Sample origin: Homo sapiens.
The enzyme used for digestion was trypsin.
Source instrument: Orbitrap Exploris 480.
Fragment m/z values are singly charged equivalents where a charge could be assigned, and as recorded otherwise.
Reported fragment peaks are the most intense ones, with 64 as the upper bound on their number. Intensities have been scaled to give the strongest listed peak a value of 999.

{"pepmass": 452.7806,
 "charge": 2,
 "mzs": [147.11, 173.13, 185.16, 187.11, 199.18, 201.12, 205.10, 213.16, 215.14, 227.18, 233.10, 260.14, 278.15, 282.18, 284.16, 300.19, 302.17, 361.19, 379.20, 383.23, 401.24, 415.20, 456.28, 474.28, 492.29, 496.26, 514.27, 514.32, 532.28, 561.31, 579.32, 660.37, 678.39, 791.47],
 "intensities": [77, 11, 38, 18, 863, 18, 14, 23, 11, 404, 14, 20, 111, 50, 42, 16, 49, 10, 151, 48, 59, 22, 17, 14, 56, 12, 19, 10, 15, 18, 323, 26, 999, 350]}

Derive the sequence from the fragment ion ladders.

The 2+ precursor ion, m/z 452.7806, has neutral mass 903.547 Da.

y series | from C-terminus | start H2O + H+ (19.018):
y1 147.11: +128.09 = K
y2 278.15: +131.04 = M
y3 379.20: +101.05 = T
y4 492.29: +113.09 = L/I
y5 579.32: +87.03 = S
y6 678.39: +99.07 = V
y7 791.47: +113.08 = L/I
End of the y ladder to MH+: 113.08 = L/I

ILVSLTMK, calculated mass 903.546 Da, is the peptide that was matched. Note that the steps do not separate L from I.

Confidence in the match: 0.99
Interpreted peaks:
m/z 147.11: y1
m/z 278.15: y2
m/z 379.20: y3
m/z 492.29: y4
m/z 579.32: y5
m/z 678.39: y6
m/z 791.47: y7
m/z 227.18: b2
m/z 260.14: y2-H2O
m/z 361.19: y3-H2O
m/z 474.28: y4-H2O
m/z 561.31: y5-H2O
m/z 660.37: y6-H2O
m/z 199.18: a2
m/z 173.13: internal-SL-CO
m/z 185.16: internal-LV-CO
m/z 187.11: internal-VS
m/z 201.12: internal-SL
m/z 205.10: internal-TM-CO
m/z 213.16: internal-LV
m/z 215.14: internal-LT
m/z 233.10: internal-TM
m/z 282.18: internal-LVS-H2O
m/z 284.16: internal-SLT-H2O
m/z 300.19: internal-LVS
m/z 302.17: internal-SLT
m/z 401.24: internal-VSLT